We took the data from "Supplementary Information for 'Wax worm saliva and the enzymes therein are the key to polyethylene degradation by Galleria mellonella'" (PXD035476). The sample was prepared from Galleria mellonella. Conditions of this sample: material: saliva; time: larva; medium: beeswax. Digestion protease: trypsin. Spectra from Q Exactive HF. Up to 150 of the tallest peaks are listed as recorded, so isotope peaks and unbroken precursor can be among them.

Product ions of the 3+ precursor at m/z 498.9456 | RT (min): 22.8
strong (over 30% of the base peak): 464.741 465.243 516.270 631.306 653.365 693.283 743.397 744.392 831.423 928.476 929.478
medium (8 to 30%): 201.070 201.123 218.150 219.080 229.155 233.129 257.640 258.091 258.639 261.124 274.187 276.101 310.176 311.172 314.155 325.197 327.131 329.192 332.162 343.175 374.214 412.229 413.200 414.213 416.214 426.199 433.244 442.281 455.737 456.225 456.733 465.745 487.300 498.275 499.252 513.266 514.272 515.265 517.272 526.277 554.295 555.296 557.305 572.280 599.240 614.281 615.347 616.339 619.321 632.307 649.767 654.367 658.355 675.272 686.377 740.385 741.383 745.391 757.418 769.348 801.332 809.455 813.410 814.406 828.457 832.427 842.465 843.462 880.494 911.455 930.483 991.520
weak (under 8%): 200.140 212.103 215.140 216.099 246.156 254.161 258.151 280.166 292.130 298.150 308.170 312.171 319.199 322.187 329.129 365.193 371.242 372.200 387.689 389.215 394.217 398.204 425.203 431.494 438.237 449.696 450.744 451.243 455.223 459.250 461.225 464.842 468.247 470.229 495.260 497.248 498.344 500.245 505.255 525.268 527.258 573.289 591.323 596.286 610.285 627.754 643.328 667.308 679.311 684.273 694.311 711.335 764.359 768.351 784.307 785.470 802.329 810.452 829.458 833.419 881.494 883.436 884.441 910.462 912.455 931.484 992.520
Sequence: KPNDVVVGAVGHFR (0.99)
Modifications: none; Chemical formula: C67H107N21O18; Mass error: +3.1 ppm; Explained intensity: 16%; Source protein: Apolipophorin isoform X1 (LOC113521068, A0A6J1X726)
Peak labels: y2 +FR at 322.187, y3 +H at 459.250, y4 +G at 516.270, y4^2 at 258.639, y5^2 +V at 308.170, y6 +A at 686.377, y7 +G at 743.397, y7^2 at 372.200, y8 +V at 842.465, b4 at 455.223, b5 +V at 554.295, b6 +V at 653.365, b8 +VG at 809.455, b9 +A at 880.494, y4 13C at 517.272, b5 13C at 555.296, b6 13C at 654.367, b8 13C at 810.452, y8 13C at 843.462, b9 13C at 881.494